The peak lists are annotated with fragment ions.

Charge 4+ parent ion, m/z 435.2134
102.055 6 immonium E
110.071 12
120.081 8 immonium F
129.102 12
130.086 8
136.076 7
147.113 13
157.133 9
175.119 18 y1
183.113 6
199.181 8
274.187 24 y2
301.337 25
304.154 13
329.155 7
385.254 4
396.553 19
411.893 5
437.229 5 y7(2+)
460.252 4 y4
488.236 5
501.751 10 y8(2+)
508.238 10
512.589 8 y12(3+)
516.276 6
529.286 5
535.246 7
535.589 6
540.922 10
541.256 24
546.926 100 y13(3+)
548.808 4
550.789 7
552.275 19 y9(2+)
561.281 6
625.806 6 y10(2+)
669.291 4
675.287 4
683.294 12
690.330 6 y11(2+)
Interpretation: VCREFTEREQGEVR
Conf.: 0.99
Elemental formula: C71H116N24O25S
Calculated monoisotopic mass: 1736.8264 Da
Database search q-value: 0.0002
Protein's organism: Mus musculus
Measured neutral mass: 1736.824 Da
Order taken from the database: R8-Q10, G11-E12

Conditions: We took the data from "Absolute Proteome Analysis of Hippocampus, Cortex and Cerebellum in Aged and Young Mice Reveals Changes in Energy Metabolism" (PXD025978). The sample originates from Mus musculus. Experimental condition: strain: C57BL/10J; extract: SDS lysate, MED FASP LysC and trypsin digest. Cleavage enzyme: trypsin. Fragmentation by HCD; spectra measured on Q Exactive HF.